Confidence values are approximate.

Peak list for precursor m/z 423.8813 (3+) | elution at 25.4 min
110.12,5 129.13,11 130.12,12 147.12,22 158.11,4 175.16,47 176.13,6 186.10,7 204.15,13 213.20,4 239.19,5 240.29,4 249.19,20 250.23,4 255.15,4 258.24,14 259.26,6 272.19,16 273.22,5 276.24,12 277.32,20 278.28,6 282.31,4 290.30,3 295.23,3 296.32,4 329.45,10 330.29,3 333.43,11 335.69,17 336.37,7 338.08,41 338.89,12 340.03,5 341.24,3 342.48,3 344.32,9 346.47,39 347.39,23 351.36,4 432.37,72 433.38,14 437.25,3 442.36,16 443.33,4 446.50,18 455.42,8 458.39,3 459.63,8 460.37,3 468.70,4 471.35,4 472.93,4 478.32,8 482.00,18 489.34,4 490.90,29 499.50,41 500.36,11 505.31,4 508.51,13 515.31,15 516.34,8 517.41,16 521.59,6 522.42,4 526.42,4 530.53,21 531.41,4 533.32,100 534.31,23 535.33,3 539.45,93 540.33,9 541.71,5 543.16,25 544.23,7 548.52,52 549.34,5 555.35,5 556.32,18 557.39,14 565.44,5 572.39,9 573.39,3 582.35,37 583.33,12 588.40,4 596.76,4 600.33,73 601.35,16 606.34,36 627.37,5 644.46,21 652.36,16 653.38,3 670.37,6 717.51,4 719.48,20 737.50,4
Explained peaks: y(1) +R at 175.16 | y(4) +AAD at 432.37 | y(5) +T at 533.32 | y(6) +H at 670.37 | y(6)++ at 335.69 | b(2) +RD at 272.19 | b(4) +GI at 442.36 | b(6) +GT at 600.33 | b(7) +H at 737.50 | b(9)++ +TA at 455.42 | b(11)++ +AD at 548.52 | y(5)-H2O at 515.31 | b(2)-NH3 at 255.15 | b(6)-H2O at 582.35 | b(11)-H2O++ at 539.45 | a(1) at 129.13 | b(10)++ or y(10)-H2O++ at 490.90 | y(10)++ or b(5) at 499.50 | immonium H at 110.12 | y(4) isotope at 433.38 | b(4) isotope at 443.33 | y(5) isotope at 534.31 | b(6)-H2O isotope at 583.33 | b(6) isotope at 601.35
Assignment: RDGIGTHTAADR (confident, 99%)
Modified residues: none; Formula: C50H84N20O19; Monoisotopic mass: 1268.6222 Da; Bond coverage: 7 of 11; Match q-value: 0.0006; Source protein: Leucine dehydrogenase (B9G79_08965, A0A1Z3N8C0); Residues: 332-343; Species: Bdellovibrio bacteriovorus; Order taken from the database: R1-D2, G3-I4, G5-T6, A10-D11

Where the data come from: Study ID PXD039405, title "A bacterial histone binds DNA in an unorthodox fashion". Experimental condition: organism: Bdellovibrio bacteriovorus; material: cells; extract: sucrose gradient top fraction (soluble cytosolic proteins); method: LTQ Orbitrap Velos, CID, 120 min stepped gradient. Protease: trypsin. The data were collected using CID fragmentation. Expect fragment mass errors of up to 0.5 m/z.